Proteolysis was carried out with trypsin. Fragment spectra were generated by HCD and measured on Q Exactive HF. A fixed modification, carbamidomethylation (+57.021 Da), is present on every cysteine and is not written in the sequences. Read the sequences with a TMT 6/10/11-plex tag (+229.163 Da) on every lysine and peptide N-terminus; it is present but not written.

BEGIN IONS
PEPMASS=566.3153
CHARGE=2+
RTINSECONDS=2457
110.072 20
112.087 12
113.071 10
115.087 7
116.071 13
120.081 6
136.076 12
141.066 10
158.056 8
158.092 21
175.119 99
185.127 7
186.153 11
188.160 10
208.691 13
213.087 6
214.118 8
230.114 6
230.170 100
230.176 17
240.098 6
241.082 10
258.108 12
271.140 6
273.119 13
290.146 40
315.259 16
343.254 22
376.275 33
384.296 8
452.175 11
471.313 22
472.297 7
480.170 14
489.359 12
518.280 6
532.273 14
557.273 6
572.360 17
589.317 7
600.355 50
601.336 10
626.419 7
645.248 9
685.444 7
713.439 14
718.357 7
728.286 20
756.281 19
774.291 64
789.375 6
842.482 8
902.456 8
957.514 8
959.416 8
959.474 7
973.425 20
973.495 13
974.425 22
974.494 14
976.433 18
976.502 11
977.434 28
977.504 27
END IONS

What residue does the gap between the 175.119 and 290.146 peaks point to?
Here the gap is 115.027, a match for aspartate (D) with its residue mass of 115.027.

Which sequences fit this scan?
{"IQELEDR": 0.95, "LQEIEDR": 0.05}
Mass alone cannot separate the I and L versions.

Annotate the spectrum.
| m/z | ion |
|---|---|
| 112.087 | imm R-NH3 |
| 158.092 | y1-NH3 |
| 175.119 | y1 |
| 230.170 | whole tag |
| 273.119 | y2-NH3 |
| 290.146 | y2 |
| 315.259 | a1 |
| 343.254 | b1 |
| 471.313 | b2 |
| 532.273 | y4 |
| 572.360 | a3 |
| 600.355 | b3 |
| 685.444 | a4 |
| 713.439 | b4 |
| 789.375 | y6 |
| 842.482 | b5 |
| 957.514 | b6 |

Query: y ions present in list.
y1, y2, y4 and y6.

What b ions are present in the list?
b1, b2, b3, b4, b5 and b6.

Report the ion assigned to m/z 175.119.
Assignment for m/z 175.119: y1, i.e. the last residue (R), charge 1+.

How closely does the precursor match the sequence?
+2.3 ppm, based on a calculated m/z of 566.3140.